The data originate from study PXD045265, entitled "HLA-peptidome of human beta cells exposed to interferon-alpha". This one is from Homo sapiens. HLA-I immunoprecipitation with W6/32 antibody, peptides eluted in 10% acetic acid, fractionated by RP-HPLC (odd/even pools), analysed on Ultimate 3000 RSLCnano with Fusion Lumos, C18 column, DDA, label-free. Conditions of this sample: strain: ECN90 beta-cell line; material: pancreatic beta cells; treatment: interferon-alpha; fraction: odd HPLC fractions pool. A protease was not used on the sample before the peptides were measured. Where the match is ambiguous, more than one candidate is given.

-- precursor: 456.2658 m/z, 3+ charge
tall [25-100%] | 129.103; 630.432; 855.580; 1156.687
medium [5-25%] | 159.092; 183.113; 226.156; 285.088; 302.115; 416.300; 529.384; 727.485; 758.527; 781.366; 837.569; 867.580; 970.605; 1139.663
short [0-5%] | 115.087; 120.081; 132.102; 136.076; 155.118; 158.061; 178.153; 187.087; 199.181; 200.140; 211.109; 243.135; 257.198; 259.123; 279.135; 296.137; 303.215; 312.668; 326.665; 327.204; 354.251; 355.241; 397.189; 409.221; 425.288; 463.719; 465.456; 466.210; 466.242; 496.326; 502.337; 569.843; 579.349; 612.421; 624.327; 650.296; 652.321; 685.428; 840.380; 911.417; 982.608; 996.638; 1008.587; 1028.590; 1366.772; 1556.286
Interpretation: (pyro)-QVWDPKTLIRK
Posterior probability: 99%
Chemical formula: C64H103N17O16 | Monoisotopic mass: 1365.7769 Da | Intensity explained: 76% | Cleavages seen: 8 of 10 | Organism: Homo sapiens | Measured neutral mass: 1365.776 Da
Fragment matches: 303.215 -> y2+, 416.300 -> y3+, 529.384 -> y4+, 630.432 -> y5+, 758.527 -> y6+, 855.580 -> y7+, 970.605 -> y8+, 1156.687 -> y9+, 211.109 -> b2+, 397.189 -> b3+, 129.103 -> y1-H2O+, 200.140 -> y3-NH3++, 612.421 -> y5-H2O+, 837.569 -> y7-H2O+, 1139.663 -> y9-NH3+, 569.843 -> y9-H2O++, 183.113 -> a2+, 226.156 -> int PK, 302.115 -> int WD, 327.204 -> int PKT, 159.092 -> imm W